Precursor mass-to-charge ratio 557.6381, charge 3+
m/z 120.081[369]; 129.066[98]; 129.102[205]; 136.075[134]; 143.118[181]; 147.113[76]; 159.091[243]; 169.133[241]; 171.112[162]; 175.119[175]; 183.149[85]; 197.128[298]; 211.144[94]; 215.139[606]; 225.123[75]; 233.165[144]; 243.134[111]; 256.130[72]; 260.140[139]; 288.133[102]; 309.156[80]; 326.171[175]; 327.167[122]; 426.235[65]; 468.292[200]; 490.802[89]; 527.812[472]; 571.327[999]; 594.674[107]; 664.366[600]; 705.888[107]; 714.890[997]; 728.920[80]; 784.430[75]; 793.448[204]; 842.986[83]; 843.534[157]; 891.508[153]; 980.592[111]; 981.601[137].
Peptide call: EITWSPSRVFPPVR (confidence 90%)
Elemental formula: C78H119N21O20 | Monoisotopic mass: 1669.8940 Da | Explained intensity: 69% | Source protein: HECT domain E3 ubiquitin protein ligase 4 (Hectd4, E9Q2E4) | Order not shown by the fragments: E1-I2, P6-F10, P11-V13
Explained peaks: {"y(1)": 175.12, "y(4)": 468.29, "y(9)++": 527.81, "y(10)++": 571.33, "y(11)++": 664.37, "y(12)++": 714.89, "b(2)": 243.13, "y(12)-H2O++": 705.89, "b(2)-H2O": 225.12, "b(3)-H2O": 326.17, "a(2)": 215.14, "int PV-CO": 169.13, "int PV": 197.13, "int TW-CO": 260.14, "int TW": 288.13, "immonium F": 120.08, "immonium W": 159.09}

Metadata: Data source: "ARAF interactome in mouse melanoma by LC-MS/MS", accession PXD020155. Sample species: Mus musculus. Conditions of this sample: strain: NRAS-mutated mouse melanoma cells; material: cultured melanoma cells; medium: HAM F-12 with 10% fetal bovine serum; extract: anti-ARAF immunoprecipitation, on-bead tryptic digest. Proteolysis: trypsin. Spectra were recorded on Q Exactive HF-X using HCD fragmentation.